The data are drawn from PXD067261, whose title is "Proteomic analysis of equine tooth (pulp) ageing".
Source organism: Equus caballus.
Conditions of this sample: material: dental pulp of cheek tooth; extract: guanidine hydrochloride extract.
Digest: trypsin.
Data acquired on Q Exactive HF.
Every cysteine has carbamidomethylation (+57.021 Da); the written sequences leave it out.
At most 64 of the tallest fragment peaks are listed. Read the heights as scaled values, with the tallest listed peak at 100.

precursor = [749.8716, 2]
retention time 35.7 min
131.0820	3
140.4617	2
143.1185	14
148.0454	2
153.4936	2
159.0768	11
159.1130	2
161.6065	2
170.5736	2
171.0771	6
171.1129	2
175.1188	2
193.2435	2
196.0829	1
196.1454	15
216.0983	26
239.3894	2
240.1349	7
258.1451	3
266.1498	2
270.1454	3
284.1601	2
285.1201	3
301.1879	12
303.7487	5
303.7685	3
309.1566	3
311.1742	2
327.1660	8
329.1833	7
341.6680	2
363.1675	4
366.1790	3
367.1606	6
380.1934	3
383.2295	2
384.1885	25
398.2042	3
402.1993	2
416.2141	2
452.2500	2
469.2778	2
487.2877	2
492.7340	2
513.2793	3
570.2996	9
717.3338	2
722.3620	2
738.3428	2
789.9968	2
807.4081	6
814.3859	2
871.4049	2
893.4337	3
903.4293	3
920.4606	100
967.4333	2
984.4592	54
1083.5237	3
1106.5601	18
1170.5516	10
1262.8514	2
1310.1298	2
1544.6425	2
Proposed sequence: SAGISVP[+15.9949]GPM[+15.9949]GPSGPR [probable, 85%]
Source protein: Collagen type I alpha 1 chain (COL1A1, A0A9L0RB71)
Organism: Equus caballus
What each peak is: 131.0820 [a2] | 159.0768 [b2] | 175.1188 [y1] | 216.0983 [b3] | 240.1349 [internal GIS-18] | 258.1451 [internal GIS] | 270.1454 [internal VP[+15.9949]G] | 301.1879 [a4] | 311.1742 [b4-18] | 329.1833 [b4] | 398.2042 [b5-18] | 416.2141 [b5] | 492.7340 [y10^2+] | 513.2793 [y5] | 570.2996 [y6] | 717.3338 [y7] | 807.4081 [y9-64] | 814.3859 [y8] | 871.4049 [y9] | 920.4606 [y10-64] | 967.4333 [y10-17] | 984.4592 [y10] | 1083.5237 [b12] | 1106.5601 [y12-64] | 1170.5516 [b13]